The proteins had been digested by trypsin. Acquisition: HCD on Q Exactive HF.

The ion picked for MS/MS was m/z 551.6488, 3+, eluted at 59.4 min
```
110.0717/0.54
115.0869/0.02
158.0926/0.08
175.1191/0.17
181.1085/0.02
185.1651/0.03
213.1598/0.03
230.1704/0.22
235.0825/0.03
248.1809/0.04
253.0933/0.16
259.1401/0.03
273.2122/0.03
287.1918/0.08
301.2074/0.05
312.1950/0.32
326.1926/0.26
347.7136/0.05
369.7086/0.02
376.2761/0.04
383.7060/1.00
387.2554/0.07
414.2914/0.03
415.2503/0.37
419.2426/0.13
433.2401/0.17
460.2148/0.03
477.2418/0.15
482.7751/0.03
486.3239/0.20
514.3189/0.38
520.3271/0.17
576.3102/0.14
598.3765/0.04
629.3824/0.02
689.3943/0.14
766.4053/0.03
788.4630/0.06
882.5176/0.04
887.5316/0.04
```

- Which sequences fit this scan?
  {"[+229.1629]-GQVHDVVLVGGSTR": "99%"}

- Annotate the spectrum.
  175.1191 -> y1; 477.2418 -> y5; 576.3102 -> y6; 689.3943 -> y7; 788.4630 -> y8; 887.5316 -> y9; 287.1918 -> b1; 415.2503 -> b2; 514.3189 -> b3; 326.1926 -> b4^2; 766.4053 -> b5; 383.7060 -> b5^2; 433.2401 -> b6^2; 482.7751 -> b7^2; 158.0926 -> y1-NH3; 259.1401 -> y2-NH3; 460.2148 -> y5-NH3; 387.2554 -> a2; 486.3239 -> a3; 185.1651 -> internal VL-CO; 213.1598 -> internal VL; 253.0933 -> internal HD; 110.0717 -> imm(H); 230.1704 -> whole tag

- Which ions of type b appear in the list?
  b1, b2, b3, b4, b5, b6 and b7.